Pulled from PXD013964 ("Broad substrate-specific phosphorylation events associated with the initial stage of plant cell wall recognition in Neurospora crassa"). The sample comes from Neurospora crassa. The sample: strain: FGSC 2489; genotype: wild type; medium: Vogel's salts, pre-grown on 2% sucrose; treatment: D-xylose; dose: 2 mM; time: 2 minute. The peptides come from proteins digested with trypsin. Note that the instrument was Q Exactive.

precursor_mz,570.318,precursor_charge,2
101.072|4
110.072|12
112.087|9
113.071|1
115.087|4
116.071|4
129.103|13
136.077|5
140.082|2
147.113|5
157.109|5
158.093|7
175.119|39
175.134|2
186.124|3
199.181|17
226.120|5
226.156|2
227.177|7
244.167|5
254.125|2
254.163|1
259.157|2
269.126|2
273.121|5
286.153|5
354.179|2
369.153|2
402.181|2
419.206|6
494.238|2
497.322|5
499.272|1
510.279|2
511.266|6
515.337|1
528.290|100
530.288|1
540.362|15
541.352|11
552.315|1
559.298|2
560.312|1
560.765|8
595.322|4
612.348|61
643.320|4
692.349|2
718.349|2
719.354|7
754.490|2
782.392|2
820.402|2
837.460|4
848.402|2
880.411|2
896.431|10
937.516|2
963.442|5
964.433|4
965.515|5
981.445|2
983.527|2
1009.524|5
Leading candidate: LLNRDPQQR (99%)
Mods: none | Calculated mass: 1138.6207 Da | Matched intensity: 67% | Cleavages seen: 5 of 8 | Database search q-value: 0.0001 | Precursor neutral mass: 1138.621 Da
Explained peaks:
| m/z | ion |
|---|---|
| 101.072 | imm(Q) |
| 112.087 | imm(R-NH3) |
| 157.109 | y1-H2O |
| 158.093 | y1-NH3 |
| 175.119 | y1 |
| 199.181 | a2 |
| 226.120 | int(PQ) |
| 227.177 | b2 |
| 286.153 | y2-NH3 |
| 354.179 | int(PQQ) |
| 497.322 | b4 |
| 510.279 | y4-H2O |
| 511.266 | y4-NH3 |
| 528.290 | y4 |
| 595.322 | b5-NH3 |
| 612.348 | b5 |
| 643.320 | y5 |
| 782.392 | y6-NH3 |
| 837.460 | b7 |
| 896.431 | y7-NH3 |
| 965.515 | b8 |
| 1009.524 | y8-NH3 |